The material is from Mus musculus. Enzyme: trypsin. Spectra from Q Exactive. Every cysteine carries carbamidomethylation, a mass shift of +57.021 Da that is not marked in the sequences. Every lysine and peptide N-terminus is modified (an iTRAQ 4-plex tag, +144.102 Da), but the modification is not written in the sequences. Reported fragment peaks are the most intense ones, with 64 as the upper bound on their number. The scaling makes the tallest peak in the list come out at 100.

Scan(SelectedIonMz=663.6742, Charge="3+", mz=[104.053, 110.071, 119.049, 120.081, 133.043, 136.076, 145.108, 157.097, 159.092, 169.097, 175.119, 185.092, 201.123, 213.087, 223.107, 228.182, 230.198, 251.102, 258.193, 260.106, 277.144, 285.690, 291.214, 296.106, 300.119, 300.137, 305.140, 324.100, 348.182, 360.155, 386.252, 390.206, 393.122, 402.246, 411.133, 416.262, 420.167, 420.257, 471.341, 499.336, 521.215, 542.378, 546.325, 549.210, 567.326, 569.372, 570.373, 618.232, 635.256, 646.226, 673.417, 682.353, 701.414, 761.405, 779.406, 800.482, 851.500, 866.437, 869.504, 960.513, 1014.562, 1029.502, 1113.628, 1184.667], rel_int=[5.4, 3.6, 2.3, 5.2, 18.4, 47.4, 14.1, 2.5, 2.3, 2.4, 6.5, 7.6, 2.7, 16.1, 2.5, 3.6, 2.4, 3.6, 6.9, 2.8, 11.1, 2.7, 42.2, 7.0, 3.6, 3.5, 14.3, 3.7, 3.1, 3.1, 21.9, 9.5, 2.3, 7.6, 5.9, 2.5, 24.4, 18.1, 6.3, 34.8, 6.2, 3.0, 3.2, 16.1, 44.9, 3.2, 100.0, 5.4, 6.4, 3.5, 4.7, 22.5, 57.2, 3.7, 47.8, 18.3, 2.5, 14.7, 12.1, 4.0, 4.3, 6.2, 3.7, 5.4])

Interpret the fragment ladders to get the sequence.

The precursor at m/z 663.6742 with charge 3+ has a neutral mass of 1988.001 Da.

We read the y series from the C-terminus, starting from water plus a proton (19.018):
y1 291.214: +272.196 = K(+144.10)
y2 420.257: +129.043 = E
y3 567.326: +147.069 = F
y4 682.353: +115.027 = D
y5 779.406: +97.053 = P
y6 866.437: +87.031 = S
y7 1029.502: +163.065 = Y
How far from the last y ion to MH+? 959.51 = an unassigned stretch

The b-ion series, read from the N-terminus, with a start of 1.007 (one proton):
b1 258.193: +257.186 = L/I with the terminal +144.10
b2 386.252: +128.059 = Q
b3 499.336: +113.084 = L/I
b4 570.373: +71.037 = A
b5 701.414: +131.041 = M
b6 800.482: +99.068 = V
b7 960.513: +160.031 = C(+57.02)

matched_peptide = IQLAMVCYSPDFEK; calculated_mass = 1987.999 Da. The steps do not tell L from I, so the letters chosen there are not shown by the ladders.

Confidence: 99%
Peaks accounted for: b4 = 570.373; b5 = 701.414; y5 = 779.406; imm Y = 136.076; y3 = 567.326; y1 = 291.214; b3 = 499.336; y4 = 682.353; b2 = 386.252; imm C(cam) = 133.043; b6 = 800.482; y2 = 420.257; int. PD = 213.087; y6 = 866.437; tag ion = 145.108; y5^2 = 390.206; int. SP = 185.092; y2-18 = 402.246; int. CY-28 = 296.106; b1 = 258.193; a3 = 471.341; y7 = 1029.502; int. CYS = 411.133; imm M = 104.053; imm F = 120.081; a5 = 673.417; b7 = 960.513; int. CY = 324.100; int. YS = 251.102; int. SPD = 300.119; int. PDF = 360.155; a4 = 542.378; int. VC = 260.106; int. SP-28 = 157.097; int. YS-28 = 223.107; a1 = 230.198; int. CYS-18 = 393.122